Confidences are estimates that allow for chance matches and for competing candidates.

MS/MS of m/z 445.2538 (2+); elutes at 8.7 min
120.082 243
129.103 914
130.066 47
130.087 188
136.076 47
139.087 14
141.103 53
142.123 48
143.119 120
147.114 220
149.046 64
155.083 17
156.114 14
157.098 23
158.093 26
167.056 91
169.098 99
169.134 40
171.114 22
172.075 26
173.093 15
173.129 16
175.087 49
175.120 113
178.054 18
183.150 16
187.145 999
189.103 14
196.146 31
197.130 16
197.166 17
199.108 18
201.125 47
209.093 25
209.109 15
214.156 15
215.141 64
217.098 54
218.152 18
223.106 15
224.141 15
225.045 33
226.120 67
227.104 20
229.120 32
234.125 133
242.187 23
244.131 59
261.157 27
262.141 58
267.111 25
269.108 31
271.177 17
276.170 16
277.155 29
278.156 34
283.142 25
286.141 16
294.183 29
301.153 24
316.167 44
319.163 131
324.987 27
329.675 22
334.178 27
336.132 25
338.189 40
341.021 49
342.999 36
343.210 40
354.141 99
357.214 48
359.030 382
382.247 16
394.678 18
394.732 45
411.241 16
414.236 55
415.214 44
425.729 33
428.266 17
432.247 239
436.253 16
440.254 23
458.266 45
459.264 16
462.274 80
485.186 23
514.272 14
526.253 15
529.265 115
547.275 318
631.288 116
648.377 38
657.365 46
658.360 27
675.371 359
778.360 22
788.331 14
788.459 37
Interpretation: TLKDLGDK
Estimated confidence: 99%
Calculated monoisotopic mass: 888.4916 Da; Precursor error: +1.6 ppm; Intensity explained: 59%; Backbone bonds with an ion: 7 of 7; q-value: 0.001
Fragment assignments: 187.15 = a2 | 129.10 = y1-H2O | 675.37 = y6 | 547.28 = y5 | 432.25 = y4 | 147.11 = y1 | 130.09 = y1-NH3 | 319.16 = y3 | 143.12 = int. LG-CO | 529.27 = y5-H2O | 215.14 = b2 | 244.13 = y2-H2O | 262.14 = y2 | 414.24 = y4-H2O | 357.21 = int. LKD | 201.13 = int. DL-CO | 657.37 = y6-H2O | 394.73 = y7²⁺ | 458.27 = b4 | 338.19 = y6²⁺ | 788.46 = y7 | 229.12 = int. DL | 301.15 = y3-H2O | 440.25 = b4-H2O | 242.19 = int. LK | 329.68 = y6-NH3²⁺ | 171.11 = int. LG | 436.25 = prec-H2O²⁺ | 197.13 = b2-H2O | 286.14 = int. DLG

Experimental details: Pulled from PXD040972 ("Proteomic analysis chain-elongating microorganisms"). Conditions of this sample: organism: Clostridium kluyveri-dominated enrichment culture; material: cell pellet; medium: mineral medium. Digestion enzyme: trypsin. Acquisition details: instrument Q Exactive, fragmentation HCD.